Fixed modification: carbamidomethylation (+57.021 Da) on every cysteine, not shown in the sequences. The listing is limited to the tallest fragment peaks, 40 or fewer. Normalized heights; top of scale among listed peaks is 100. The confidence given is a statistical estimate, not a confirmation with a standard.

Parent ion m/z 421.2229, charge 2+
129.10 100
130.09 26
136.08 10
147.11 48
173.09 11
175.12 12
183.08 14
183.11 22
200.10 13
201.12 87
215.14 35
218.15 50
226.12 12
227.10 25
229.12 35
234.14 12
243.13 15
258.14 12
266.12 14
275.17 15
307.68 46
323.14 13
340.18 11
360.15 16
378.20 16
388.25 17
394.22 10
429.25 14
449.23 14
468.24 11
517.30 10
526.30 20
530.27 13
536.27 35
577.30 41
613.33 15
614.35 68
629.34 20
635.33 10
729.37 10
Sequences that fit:
1. DLSPPNAK (0.98)
Intensity explained: 40%
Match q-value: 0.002
Protein match: Myosin light chain kinase 2, skeletal/cardiac muscle (Mylk2, Q8VCR8)
Residues: 44-51
Ions assigned:
* 129.10 = y1-H2O
* 130.09 = y1-NH3
* 147.11 = y1
* 201.12 = a2
* 218.15 = y2
* 229.12 = b2
* 429.25 = y4
* 526.30 = y5
* 613.33 = y6
Looks chimeric with: KGTWGVVSAGSSK, charge 3, m/z 421.89; its peaks: y2 234.14, y4 378.20, y5 449.23, b5 530.27, y6 536.27, b6 629.34, y7 635.33

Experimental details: Sample organism: Mus musculus. Recorded for this sample: strain: C57BL/6J; material: quadriceps muscle; extract: multiplexed kinase inhibitor bead enrichment. Proteins were proteolysed with trypsin. Fragmentation by HCD; spectra measured on Q Exactive HF.